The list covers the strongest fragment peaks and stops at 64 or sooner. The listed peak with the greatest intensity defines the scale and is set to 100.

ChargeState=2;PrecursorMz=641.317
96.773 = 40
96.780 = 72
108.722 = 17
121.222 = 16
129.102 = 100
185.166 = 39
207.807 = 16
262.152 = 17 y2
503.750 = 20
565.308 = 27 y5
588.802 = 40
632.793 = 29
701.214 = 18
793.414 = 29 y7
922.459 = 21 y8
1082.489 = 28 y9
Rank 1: KAC(cam)EEVGFVSR
Estimated confidence: very high
Lower-ranked matches: none
Mods: carbamidomethylation on C3
Molecular formula: C54H88N16O18S
Calculated monoisotopic mass: 1280.6183 Da
Matched intensity: 23%
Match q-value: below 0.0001
Protein match: Bifunctional protein FolD (folD, Q8XCT6)
Location: 56-66
Neutral mass: 1280.619 Da
Residues whose order the peaks leave open: K1-A2, E5-V6, G7-V9, S10-R11

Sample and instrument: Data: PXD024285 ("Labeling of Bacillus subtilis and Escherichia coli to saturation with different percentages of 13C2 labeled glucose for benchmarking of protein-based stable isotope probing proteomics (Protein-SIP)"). Organisms in this study: Escherichia coli and Bacillus subtilis subsp. subtilis 6051-HGW. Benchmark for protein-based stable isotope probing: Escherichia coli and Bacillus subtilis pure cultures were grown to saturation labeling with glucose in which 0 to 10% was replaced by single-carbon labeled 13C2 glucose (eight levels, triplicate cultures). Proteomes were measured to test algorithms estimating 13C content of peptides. Sample details: strain: K12; material: cells; medium: M9 minimal medium with glucose; treatment: glucose-2-13C labeling; dose: 0% 13C2 glucose (natural abundance). Enzyme used for proteolysis: trypsin. Acquired on Q Exactive Plus with HCD.